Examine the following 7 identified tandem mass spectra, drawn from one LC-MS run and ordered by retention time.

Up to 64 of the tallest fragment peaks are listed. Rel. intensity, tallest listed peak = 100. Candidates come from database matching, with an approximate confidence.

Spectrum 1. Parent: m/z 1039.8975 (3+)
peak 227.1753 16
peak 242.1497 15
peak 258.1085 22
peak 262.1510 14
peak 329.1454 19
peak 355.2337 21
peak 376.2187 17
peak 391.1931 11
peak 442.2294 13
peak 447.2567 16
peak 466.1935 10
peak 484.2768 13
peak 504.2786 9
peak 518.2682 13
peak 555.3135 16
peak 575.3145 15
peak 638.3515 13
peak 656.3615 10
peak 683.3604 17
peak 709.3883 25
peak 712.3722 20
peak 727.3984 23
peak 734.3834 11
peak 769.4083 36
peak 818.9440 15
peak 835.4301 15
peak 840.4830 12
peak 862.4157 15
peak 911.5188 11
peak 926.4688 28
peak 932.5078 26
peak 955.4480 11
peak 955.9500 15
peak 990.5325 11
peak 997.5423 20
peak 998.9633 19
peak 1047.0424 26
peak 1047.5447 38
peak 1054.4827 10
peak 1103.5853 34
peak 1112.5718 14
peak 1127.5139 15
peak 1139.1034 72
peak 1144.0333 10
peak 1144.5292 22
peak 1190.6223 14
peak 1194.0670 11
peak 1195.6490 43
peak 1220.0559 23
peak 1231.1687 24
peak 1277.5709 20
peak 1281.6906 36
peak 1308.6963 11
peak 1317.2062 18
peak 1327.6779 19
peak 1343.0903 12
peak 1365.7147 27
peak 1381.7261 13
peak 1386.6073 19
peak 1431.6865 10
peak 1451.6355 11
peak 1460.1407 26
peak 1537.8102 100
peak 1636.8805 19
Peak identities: 376.2187 (y3 +TQK), 447.2567 (y4 +A), 734.3834 (y6 +TW), 835.4301 (y7 +T), 1190.6223 (y10 +QQV), 1327.6779 (y11 +H), 1537.8102 (y13 +PI), 769.4083 (y13++), 1636.8805 (y14 +V), 818.9440 (y14++), 932.5078 (y17++ +GGI), 1047.0424 (y19++ +ND), 1103.5853 (y20++ +I), 1139.1034 (y21++ +A), 1195.6490 (y22++ +I), 1231.1687 (y23++ +A), 1281.6906 (y24++ +T), 1317.2062 (y25++ +A), 1381.7261 (y26++ +E), 227.1753 (b2 +LL), 355.2337 (b3 +Q), 484.2768 (b4 +E), 555.3135 (b5 +A), 656.3615 (b6 +T), 727.3984 (b7 +A), 840.4830 (b8 +I), 911.5188 (b9 +A), 712.3722 (y12-NH3++), 1308.6963 (y25-NH3++), 638.3515 (b6-H2O), 709.3883 (b7-H2O), 242.1497 (internal-LQ), 258.1085 (internal-QE), 329.1454 (internal-QEA), 442.2294 (internal-LQEA), 1047.5447 (y19++ M+1)
Candidates:
1. LLQEATAIAINDGGIVPIHQQVTTWATQK via the M+1 peak [high]
PTMs: none; Calculated mass: 3115.6666 Da; Matched intensity: 66%; Measured neutral mass: 3116.671 Da (M+1 peak)

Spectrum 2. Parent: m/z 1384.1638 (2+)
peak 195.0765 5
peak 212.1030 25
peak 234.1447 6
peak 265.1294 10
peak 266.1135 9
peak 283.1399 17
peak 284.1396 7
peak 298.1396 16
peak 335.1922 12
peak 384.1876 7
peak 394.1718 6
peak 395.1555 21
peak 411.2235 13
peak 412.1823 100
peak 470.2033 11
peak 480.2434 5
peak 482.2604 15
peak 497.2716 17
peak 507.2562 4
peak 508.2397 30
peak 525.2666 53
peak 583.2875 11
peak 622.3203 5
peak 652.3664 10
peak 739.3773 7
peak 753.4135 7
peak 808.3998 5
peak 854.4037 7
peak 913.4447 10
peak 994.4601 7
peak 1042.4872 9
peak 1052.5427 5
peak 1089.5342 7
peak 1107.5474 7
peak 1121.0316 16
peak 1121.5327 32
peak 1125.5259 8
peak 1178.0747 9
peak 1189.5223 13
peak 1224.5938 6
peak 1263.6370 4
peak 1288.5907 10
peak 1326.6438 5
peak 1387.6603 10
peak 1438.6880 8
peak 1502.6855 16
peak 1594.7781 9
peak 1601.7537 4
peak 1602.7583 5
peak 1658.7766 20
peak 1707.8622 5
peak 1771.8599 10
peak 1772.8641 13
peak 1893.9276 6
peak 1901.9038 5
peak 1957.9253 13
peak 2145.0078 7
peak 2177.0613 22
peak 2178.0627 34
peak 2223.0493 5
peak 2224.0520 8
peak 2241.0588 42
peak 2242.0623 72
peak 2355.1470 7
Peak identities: 234.1447 (y2 +SK), 335.1922 (y3 +T), 482.2604 (y4 +F), 652.3664 (y6 +GL), 753.4135 (y7 +T), 913.4447 (y8 +C(+57.02)), 1042.4872 (y9 +E), 1189.5223 (y10 +M(+15.99)), 1288.5907 (y11 +V), 1387.6603 (y12 +V), 1502.6855 (y13 +D), 1601.7537 (y14 +V), 1658.7766 (y15 +G), 1771.8599 (y16 +L), 1957.9253 (y18 +GE), 2241.0588 (y20 +PW), 1121.0316 (y20++), 212.1030 (b2 +NP), 283.1399 (b3 +A), 412.1823 (b4 +E), 525.2666 (b5 +L), 622.3203 (b6 +P), 808.3998 (b7 +W), 994.4601 (b9 +GE), 1107.5474 (b10 +L), 1263.6370 (b12 +GV), 1125.5259 (y10-CH4SO), 1224.5938 (y11-CH4SO), 1438.6880 (y13-CH4SO), 1594.7781 (y15-CH4SO), 1707.8622 (y16-CH4SO), 1893.9276 (y18-CH4SO), 2177.0613 (y20-CH4SO), 2223.0493 (y20-H2O), 195.0765 (b2-NH3), 265.1294 (b3-H2O), 266.1135 (b3-NH3), 394.1718 (b4-H2O), 395.1555 (b4-NH3), 507.2562 (b5-H2O), 508.2397 (b5-NH3), 1089.5342 (b10-H2O), 384.1876 (a4), 497.2716 (a5), 284.1396 (internal-PW), 298.1396 (internal-PAE), 411.2235 (internal-PAEL), 470.2033 (internal-PWGE), 583.2875 (internal-PWGEL), 1121.5327 (y20++ M+1), 1602.7583 (y14 M+1), 1772.8641 (y16 M+1), 2178.0627 (y20-CH4SO M+1), 2224.0520 (y20-H2O M+1), 2242.0623 (y20 M+1)
Candidates:
1. NPAELPWGELGVDVVM(+15.99)EC(+57.02)TGLFTSK via the M+2 peak [high]
PTMs: oxidation on M16 and carbamidomethylation on C18; Calculated mass: 2764.3088 Da; Matched intensity: 94%; Measured neutral mass: 2766.313 Da (M+2 peak)

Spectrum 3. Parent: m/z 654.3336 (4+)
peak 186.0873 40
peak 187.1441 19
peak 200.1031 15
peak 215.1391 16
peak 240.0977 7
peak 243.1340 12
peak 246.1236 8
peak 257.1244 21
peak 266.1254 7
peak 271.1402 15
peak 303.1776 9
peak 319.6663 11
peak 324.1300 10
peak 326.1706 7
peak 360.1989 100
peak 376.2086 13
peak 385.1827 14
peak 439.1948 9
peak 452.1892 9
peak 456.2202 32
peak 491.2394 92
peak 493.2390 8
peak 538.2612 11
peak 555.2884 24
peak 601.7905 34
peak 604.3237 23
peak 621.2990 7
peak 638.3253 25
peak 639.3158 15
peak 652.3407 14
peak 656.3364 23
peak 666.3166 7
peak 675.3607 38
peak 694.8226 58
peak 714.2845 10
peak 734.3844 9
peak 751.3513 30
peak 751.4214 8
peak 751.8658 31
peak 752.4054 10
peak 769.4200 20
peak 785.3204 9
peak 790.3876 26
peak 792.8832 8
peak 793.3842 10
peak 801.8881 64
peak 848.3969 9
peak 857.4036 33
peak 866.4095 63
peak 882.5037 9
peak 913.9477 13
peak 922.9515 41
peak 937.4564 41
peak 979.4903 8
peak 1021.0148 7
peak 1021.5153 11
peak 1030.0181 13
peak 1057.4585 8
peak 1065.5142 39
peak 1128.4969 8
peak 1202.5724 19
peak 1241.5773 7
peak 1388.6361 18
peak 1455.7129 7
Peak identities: 303.1776 (y3 +GAR), 360.1989 (y4 +G), 491.2394 (y5 +M), 246.1236 (y5++), 604.3237 (y6 +L), 675.3607 (y7 +A), 790.3876 (y8 +D), 937.4564 (y9 +F), 1065.5142 (y10 +Q), 1202.5724 (y11 +H), 601.7905 (y11++), 666.3166 (y12++ +E), 1388.6361 (y13 +G), 694.8226 (y13++), 801.8881 (y15++ +TI), 866.4095 (y16++ +E), 922.9515 (y17++ +L), 979.4903 (y18++ +L), 1030.0181 (y19++ +T), 186.0873 (b2 +NA), 257.1244 (b3 +A), 385.1827 (b4 +Q), 456.2202 (b5 +A), 555.2884 (b6 +V), 656.3364 (b7 +T), 769.4200 (b8 +L), 882.5037 (b9 +L), 792.8832 (y15-H2O++), 857.4036 (y16-H2O++), 913.9477 (y17-H2O++), 1021.0148 (y19-H2O++), 240.0977 (b3-NH3), 439.1948 (b5-NH3), 538.2612 (b6-NH3), 638.3253 (b7-H2O), 639.3158 (b7-NH3), 187.1441 (internal-TL-CO), 200.1031 (internal-AQ), 215.1391 (internal-TL), 243.1340 (internal-LE), 266.1254 (internal-HQ), 271.1402 (internal-AAQ), 324.1300 (internal-GEH), 452.1892 (internal-GEHQ), 793.3842 (y15-H2O++ M+1), 1021.5153 (y19-H2O++ M+1)
Candidates:
1. NAAQAVTLLETIGEHQFDALMGGAR via the M+1 peak [high]
PTMs: none; Calculated mass: 2612.3017 Da; Matched intensity: 85%; Measured neutral mass: 2613.305 Da (M+1 peak)

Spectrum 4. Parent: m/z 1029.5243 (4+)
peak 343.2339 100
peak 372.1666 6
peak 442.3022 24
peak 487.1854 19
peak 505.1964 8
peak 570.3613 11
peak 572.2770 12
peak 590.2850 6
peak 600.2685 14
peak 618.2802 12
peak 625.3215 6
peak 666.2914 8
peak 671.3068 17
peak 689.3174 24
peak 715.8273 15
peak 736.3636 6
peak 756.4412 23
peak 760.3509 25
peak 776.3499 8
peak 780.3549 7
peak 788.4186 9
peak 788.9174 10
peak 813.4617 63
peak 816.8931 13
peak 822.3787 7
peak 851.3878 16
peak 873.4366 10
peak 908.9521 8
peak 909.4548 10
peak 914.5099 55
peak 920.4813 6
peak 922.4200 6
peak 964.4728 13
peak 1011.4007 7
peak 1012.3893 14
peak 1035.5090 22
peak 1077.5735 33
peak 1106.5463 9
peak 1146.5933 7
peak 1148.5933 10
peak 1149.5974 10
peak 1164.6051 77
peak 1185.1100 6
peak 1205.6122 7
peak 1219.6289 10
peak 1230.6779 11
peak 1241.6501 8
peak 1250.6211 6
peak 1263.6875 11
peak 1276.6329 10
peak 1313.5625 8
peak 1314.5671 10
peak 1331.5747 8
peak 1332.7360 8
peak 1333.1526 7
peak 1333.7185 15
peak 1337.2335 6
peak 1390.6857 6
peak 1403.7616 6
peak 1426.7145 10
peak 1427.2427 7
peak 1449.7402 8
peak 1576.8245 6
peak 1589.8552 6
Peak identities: 343.2339 (y3 +PVK), 442.3022 (y4 +V), 570.3613 (y5 +Q), 756.4412 (y6 +W), 813.4617 (y7 +G), 914.5099 (y8 +T), 1077.5735 (y9 +Y), 1164.6051 (y10 +S), 1449.7402 (y13 +DAV), 1149.5974 (y21++), 1185.1100 (y22++ +A), 1241.6501 (y23++ +L), 1333.7185 (y25++ +AL), 505.1964 (b4), 618.2802 (b5 +L), 689.3174 (b6 +A), 776.3499 (b7 +S), 1276.6329 (b25++), 1390.6857 (b27++ +ID), 1146.5933 (y10-H2O), 487.1854 (b4-H2O), 600.2685 (b5-H2O), 625.3215 (b6-CH4SO), 671.3068 (b6-H2O), 1331.5747 (b13-H2O), 590.2850 (a5), 372.1666 (internal-GWQ)
Candidates:
1. ELDM(+15.99)LASTGEQASVALLAIALHGEDIDAVSYTGWQVPVK via the M+1 peak [high]
PTMs: oxidation on M4; Calculated mass: 4113.0616 Da; Matched intensity: 62%; Measured neutral mass: 4114.068 Da (M+1 peak)

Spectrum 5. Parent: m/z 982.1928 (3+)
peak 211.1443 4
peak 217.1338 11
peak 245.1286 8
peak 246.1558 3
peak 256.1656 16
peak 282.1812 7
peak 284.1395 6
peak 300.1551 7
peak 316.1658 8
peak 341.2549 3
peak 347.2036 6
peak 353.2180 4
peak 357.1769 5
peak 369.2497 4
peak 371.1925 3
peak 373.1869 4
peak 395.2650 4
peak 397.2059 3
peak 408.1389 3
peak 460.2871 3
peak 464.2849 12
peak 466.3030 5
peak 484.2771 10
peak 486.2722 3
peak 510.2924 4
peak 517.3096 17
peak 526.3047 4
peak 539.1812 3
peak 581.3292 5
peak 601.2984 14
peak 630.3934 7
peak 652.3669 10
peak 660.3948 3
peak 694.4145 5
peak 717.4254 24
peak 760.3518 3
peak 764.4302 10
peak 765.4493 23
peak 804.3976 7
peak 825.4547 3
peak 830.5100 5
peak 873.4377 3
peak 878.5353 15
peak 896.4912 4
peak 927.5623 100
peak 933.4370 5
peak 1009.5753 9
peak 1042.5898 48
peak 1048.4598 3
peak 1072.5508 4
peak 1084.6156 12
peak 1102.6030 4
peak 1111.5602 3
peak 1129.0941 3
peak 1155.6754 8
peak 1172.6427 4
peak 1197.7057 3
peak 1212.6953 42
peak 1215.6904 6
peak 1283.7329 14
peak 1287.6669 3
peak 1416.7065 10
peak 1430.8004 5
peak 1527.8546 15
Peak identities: 246.1558 (y2 +AR), 347.2036 (y3 +T), 460.2871 (y4 +L), 517.3096 (y5 +G), 630.3934 (y6 +L), 717.4254 (y7 +S), 830.5100 (y8 +I), 927.5623 (y9 +P), 464.2849 (y9++), 1042.5898 (y10 +D), 1155.6754 (y11 +L), 1212.6953 (y12 +G), 1283.7329 (y13 +A), 1430.8004 (y14 +F), 1527.8546 (y15 +P), 764.4302 (y15++), 256.1656 (b3 +AIA), 369.2497 (b4 +L), 484.2771 (b5 +D), 581.3292 (b6 +P), 652.3669 (b7 +A), 765.4493 (b8 +L), 878.5353 (b9 +L), 1009.5753 (b10 +M), 1172.6427 (b11 +Y), 1287.6669 (b12 +D), 1416.7065 (b13 +E), 341.2549 (a4), 211.1443 (internal-PI), 217.1338 (internal-PF-CO), 245.1286 (internal-PF), 282.1812 (internal-PAL), 300.1551 (internal-ALD), 316.1658 (internal-PFA), 357.1769 (internal-AGLD), 373.1869 (internal-PFAG), 395.2650 (internal-PALL), 397.2059 (internal-ALDP), 408.1389 (internal-YDE), 486.2722 (internal-PFAGL), 526.3047 (internal-PALLM), 539.1812 (internal-MYDE), 601.2984 (internal-PFAGLD)
Candidates:
1. AIALDPALLMYDEPFAGLDPISLGLTAR via the M+1 peak [high]
PTMs: none; Calculated mass: 2942.5463 Da; Matched intensity: 85%; Measured neutral mass: 2943.557 Da (M+1 peak)

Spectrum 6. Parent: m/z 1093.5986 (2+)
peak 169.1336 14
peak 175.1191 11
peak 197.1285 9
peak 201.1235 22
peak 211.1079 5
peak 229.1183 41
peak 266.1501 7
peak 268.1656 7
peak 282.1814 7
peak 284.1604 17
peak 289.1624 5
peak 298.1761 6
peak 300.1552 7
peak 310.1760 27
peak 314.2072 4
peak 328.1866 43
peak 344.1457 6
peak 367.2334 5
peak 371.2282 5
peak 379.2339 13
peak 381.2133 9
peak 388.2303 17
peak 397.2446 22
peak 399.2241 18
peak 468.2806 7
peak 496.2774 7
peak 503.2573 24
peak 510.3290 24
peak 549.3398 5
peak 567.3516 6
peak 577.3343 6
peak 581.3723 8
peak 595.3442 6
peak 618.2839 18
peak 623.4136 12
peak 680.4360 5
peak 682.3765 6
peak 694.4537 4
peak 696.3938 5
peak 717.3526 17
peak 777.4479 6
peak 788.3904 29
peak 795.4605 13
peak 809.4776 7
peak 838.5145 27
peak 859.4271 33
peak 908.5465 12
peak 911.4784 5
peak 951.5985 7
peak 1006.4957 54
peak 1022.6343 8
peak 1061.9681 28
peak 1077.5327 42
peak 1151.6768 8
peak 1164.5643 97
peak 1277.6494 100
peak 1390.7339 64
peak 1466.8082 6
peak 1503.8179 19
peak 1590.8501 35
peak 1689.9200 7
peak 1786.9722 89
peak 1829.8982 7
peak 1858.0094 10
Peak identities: 175.1191 (y1 +R), 289.1624 (y2 +N), 388.2303 (y3 +V), 503.2573 (y4 +D), 618.2839 (y5 +D), 717.3526 (y6 +V), 788.3904 (y7 +A), 859.4271 (y8 +A), 1006.4957 (y9 +F), 1077.5327 (y10 +A), 1164.5643 (y11 +S), 1277.6494 (y12 +I), 1390.7339 (y13 +I), 1503.8179 (y14 +L), 1590.8501 (y15 +S), 1689.9200 (y16 +V), 1786.9722 (y17 +P), 1858.0094 (y18 +A), 229.1183 (b2 +EV), 328.1866 (b3 +V), 399.2241 (b4 +A), 496.2774 (b5 +P), 595.3442 (b6 +V), 682.3765 (b7 +S), 795.4605 (b8 +L), 908.5465 (b9 +I), 211.1079 (b2-H2O), 310.1760 (b3-H2O), 381.2133 (b4-H2O), 577.3343 (b6-H2O), 777.4479 (b8-H2O), 201.1235 (a2), 371.2282 (a4), 468.2806 (a5), 567.3516 (a6), 169.1336 (internal-PV-CO), 197.1285 (internal-PV), 266.1501 (internal-PVS-H2O), 268.1656 (internal-VAP), 284.1604 (internal-PVS), 314.2072 (internal-SLI), 367.2334 (internal-VVAP), 397.2446 (internal-PVSL), 510.3290 (internal-PVSLI), 623.4136 (internal-PVSLII)
Candidates:
1. EVVAPVSLIISAFAAVDDVNR via the M+1 peak [high]
PTMs: none; Calculated mass: 2184.1790 Da; Matched intensity: 86%; Measured neutral mass: 2185.183 Da (M+1 peak)

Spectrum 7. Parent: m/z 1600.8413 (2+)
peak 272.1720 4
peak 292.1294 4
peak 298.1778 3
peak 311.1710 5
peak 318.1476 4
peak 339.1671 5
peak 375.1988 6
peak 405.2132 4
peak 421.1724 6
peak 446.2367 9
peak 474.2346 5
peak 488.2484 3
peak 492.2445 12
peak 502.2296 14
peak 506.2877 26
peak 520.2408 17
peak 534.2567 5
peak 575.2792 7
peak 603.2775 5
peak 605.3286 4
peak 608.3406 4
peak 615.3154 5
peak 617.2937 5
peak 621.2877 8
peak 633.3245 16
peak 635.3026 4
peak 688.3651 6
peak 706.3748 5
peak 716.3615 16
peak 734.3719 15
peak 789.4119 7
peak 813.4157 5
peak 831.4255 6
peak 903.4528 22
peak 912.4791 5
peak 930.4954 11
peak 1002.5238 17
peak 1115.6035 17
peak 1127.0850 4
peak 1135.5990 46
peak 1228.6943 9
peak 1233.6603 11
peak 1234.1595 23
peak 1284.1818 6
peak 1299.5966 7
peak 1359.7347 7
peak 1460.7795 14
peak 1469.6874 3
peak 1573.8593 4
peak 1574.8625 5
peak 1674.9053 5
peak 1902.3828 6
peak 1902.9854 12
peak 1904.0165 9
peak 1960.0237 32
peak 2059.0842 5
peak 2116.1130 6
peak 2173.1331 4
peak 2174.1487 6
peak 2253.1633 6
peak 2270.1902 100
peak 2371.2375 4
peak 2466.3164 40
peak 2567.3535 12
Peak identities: 375.1988 (y3 +AER), 446.2367 (y4 +A), 575.2792 (y5 +E), 688.3651 (y6 +L), 789.4119 (y7 +T), 903.4528 (y8 +N), 1002.5238 (y9 +V), 1115.6035 (y10 +L), 1228.6943 (y11 +L), 1359.7347 (y12 +M), 1460.7795 (y13 +T), 1573.8593 (y14 +I), 1674.9053 (y15 +T), 1960.0237 (y18 +GPM), 2059.0842 (y19 +V), 2116.1130 (y20 +G), 2173.1331 (y21 +G), 2270.1902 (y22 +P), 1135.5990 (y22++), 2466.3164 (y24 +PV), 1233.6603 (y24++), 2567.3535 (y25 +T), 1284.1818 (y25++), 520.2408 (b5), 633.3245 (b6 +I), 734.3719 (b7 +T), 831.4255 (b8 +P), 930.4954 (b9 +V), 2253.1633 (y22-NH3), 1127.0850 (y22-NH3++), 339.1671 (b4-H2O), 502.2296 (b5-H2O), 615.3154 (b6-H2O), 716.3615 (b7-H2O), 813.4157 (b8-H2O), 912.4791 (b9-H2O), 492.2445 (a5), 605.3286 (a6), 706.3748 (a7), 292.1294 (internal-AGY), 298.1778 (internal-TPV), 311.1710 (internal-VPGG), 405.2132 (internal-AGYI), 1234.1595 (y24++ M+1), 1574.8625 (y14 M+1), 2174.1487 (y21 M+1)
Candidates:
1. EVAGYITPVPGGVGPMTITMLLVNTLEAAER via the M+1 peak [high]
PTMs: none; Calculated mass: 3198.6669 Da; Matched intensity: 83%; Measured neutral mass: 3199.668 Da (M+1 peak)

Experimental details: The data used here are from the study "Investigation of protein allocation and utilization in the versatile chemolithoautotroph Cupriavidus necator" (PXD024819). Sample origin: Cupriavidus necator H16. Experimental condition: strain: H16 (DSM 428); genome: GCA_000009285.2; material: whole cells; setting: chemostat steady state; medium: minimal medium, ammonium limitation (fructose carbon source); dilution rate: 0.25 per hour. Peptides were produced with trypsin as the protease. Mass spectrometer Q Exactive HF, fragmentation HCD.